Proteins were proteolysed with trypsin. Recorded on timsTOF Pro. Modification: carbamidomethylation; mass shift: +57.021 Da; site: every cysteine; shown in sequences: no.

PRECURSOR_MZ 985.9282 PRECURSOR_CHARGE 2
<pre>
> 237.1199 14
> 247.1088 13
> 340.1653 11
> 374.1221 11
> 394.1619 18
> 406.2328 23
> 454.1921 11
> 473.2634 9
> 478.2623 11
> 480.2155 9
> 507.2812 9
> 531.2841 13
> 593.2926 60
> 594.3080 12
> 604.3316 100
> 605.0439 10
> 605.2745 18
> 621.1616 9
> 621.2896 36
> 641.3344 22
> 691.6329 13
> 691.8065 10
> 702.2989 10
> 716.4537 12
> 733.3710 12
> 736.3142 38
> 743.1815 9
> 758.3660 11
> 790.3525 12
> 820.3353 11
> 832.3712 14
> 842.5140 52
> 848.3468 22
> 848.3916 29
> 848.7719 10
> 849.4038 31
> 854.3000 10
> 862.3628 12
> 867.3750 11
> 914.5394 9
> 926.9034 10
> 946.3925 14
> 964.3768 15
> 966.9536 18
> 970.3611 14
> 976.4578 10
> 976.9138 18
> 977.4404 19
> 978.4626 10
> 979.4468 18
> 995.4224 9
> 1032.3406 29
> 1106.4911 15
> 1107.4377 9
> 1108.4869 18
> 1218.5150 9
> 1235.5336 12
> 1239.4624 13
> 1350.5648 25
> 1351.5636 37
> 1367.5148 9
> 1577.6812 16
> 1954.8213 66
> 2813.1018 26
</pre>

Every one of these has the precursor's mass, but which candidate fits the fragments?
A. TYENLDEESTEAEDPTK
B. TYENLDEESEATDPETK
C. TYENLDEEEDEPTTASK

C = TYENLDEEEDEPTTASK. How many b and y ions does each candidate match? 8 for A, 8 for B and 14 for C.

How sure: 99%
Matched peaks: 237.1199 [a2], 247.1088 [b2-H2O], 374.1221 [internal DEE], 394.1619 [b3], 406.2328 [y4], 480.2155 [y9-H2O 2+], 507.2812 [y5], 593.2926 [a5], 604.3316 [y6], 621.2896 [b5], 733.3710 [y7], 736.3142 [b6], 848.3468 [b7-NH3], 848.3916 [y8], 976.9138 [parent-H2O 2+], 977.4404 [y9], 1106.4911 [y10], 1218.5150 [y11-NH3], 1235.5336 [y11], 1350.5648 [y12], 1351.5636 [y12 13C], 1367.5148 [b11], 1577.6812 [y14]